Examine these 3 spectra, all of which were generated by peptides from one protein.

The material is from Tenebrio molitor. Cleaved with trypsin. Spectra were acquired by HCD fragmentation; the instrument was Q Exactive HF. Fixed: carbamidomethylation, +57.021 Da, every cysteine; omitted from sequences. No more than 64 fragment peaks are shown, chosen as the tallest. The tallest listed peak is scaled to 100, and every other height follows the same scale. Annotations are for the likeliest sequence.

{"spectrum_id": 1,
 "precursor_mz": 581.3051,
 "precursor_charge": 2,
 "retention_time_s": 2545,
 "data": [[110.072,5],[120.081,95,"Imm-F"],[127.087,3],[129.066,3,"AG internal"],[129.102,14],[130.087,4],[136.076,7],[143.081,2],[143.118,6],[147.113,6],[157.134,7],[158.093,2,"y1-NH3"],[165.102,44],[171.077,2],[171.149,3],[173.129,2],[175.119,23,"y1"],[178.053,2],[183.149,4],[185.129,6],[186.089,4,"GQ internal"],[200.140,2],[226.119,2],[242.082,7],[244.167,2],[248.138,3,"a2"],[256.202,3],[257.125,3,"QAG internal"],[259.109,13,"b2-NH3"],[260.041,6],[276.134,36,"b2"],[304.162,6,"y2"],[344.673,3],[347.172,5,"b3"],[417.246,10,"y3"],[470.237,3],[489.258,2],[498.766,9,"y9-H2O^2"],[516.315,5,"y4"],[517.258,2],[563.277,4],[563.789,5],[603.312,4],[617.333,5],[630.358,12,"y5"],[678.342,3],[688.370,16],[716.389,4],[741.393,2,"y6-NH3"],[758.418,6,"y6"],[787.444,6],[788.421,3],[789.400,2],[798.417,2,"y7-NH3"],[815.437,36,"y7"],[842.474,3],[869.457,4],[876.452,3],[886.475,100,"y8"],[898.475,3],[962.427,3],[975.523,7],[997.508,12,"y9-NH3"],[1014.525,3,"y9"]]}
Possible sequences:
#1 FQAGQNVIER: very high

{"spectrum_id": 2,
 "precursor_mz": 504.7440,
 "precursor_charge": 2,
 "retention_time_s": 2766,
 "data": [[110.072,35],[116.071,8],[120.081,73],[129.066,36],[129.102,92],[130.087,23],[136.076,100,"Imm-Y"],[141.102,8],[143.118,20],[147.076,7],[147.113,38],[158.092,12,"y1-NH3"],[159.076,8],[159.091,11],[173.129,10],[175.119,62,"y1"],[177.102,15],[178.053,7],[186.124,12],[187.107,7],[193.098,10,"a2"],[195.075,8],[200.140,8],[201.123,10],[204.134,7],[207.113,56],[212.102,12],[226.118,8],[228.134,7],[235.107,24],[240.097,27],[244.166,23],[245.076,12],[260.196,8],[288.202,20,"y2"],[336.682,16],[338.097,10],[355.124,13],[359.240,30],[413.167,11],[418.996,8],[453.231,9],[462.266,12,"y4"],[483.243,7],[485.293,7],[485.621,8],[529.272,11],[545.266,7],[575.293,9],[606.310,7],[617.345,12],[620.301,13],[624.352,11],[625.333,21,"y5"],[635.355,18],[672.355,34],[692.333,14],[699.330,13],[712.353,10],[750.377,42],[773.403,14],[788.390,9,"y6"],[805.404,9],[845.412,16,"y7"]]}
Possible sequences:
#1 YGYYSSLR: very high

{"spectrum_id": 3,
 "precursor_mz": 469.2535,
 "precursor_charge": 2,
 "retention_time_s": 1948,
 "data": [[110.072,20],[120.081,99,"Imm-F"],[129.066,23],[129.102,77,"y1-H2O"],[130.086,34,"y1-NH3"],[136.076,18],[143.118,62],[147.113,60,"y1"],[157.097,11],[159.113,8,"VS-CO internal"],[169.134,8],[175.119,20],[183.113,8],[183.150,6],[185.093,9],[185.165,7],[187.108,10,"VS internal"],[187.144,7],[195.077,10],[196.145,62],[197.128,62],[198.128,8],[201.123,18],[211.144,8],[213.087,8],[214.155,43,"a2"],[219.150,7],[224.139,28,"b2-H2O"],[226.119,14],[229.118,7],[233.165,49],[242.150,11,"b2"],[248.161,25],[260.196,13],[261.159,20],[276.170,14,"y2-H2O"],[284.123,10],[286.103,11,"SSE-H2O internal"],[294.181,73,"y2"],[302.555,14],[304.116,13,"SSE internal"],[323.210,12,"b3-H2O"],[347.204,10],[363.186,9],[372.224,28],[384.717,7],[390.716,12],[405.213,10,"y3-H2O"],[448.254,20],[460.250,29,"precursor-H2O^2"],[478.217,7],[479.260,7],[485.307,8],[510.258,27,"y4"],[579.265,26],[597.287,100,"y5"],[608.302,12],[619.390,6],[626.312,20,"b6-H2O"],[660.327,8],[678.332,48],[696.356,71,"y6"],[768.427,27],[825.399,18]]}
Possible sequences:
#1 QIVSSEFK: very high

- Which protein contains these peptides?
  Uncharacterized protein (GEV33_011200, A0A8J6HC23).

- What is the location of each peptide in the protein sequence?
  YGYYSSLR (1015-1022), FQAGQNVIER (1283-1292), QIVSSEFK (1396-1403).

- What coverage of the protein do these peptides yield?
  26 of 1431 residues covered (2%).